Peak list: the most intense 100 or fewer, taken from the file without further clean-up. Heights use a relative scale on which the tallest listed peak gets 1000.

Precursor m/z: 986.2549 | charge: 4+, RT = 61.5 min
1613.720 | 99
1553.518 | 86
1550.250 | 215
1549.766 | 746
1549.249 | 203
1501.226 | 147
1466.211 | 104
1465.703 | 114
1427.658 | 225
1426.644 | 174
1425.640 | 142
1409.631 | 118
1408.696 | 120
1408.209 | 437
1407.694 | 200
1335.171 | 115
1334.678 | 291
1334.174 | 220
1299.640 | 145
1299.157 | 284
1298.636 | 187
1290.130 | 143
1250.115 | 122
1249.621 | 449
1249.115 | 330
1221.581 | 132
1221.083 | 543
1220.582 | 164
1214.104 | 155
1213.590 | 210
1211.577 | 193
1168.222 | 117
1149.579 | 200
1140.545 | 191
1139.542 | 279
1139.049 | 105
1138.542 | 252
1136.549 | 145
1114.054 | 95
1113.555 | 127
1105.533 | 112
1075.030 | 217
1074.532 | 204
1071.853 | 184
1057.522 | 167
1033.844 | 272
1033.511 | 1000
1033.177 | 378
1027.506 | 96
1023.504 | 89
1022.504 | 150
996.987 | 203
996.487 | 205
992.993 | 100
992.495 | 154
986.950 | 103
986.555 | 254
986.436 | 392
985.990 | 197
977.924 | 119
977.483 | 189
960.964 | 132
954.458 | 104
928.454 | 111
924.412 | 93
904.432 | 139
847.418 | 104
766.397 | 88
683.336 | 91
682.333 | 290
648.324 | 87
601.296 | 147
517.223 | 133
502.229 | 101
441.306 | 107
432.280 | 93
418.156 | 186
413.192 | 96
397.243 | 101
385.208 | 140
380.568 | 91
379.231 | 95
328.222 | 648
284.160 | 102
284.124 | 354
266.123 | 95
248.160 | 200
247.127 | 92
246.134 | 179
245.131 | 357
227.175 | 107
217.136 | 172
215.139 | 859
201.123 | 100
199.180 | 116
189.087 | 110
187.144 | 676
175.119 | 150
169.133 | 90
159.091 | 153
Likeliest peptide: TILLSTTDPADFAVAEALEKYGLEKENPKDYC(cam)IAR
Estimated probability: 99%
Formula: C175H277N43O58S
Precursor error: +3.5 ppm
Intensity explained: 43%
Organism: Homo sapiens
Observed mass: 3940.990 Da
Assigned peaks: y1 at 175.119, y5 at 682.333, y8 at 1022.504, y9 at 1136.549, y15^2+ at 928.454, y16^2+ at 992.495, y18^2+ at 1113.555, y19^3+ at 766.397, y20^2+ at 1213.590, y21^2+ at 1249.115, y22^2+ at 1298.636, y23^2+ at 1334.174, y24^2+ at 1407.694, y27^2+ at 1549.249, y27^3+ at 1033.177, b2 at 215.139, b3 at 328.222, b4 at 441.306, y22-17^2+ at 1290.130, a2 at 187.144, internal DPA at 284.124, internal AEAL at 385.208, internal PADFA at 502.229, internal PADFAV at 601.296, y5 isotope at 683.336, y16^2+ isotope at 992.993, y8 isotope at 1023.504, y27^3+ isotope at 1033.511, y27^3+ 2nd isotope at 1033.844, y18^2+ isotope at 1114.054, y21^2+ isotope at 1249.621, y21^2+ 2nd isotope at 1250.115, y23^2+ isotope at 1334.678, y23^2+ 2nd isotope at 1335.171

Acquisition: The sample originates from Homo sapiens. The sample: clinical group: histologically normal; time: fetal; material: testis; extract: basic reversed-phase peptide fractionation; method: basic reversed-phase fractionation, LTQ Orbitrap Elite; fraction: 27. Cleavage enzyme: trypsin. The spectra were recorded with HCD fragmentation.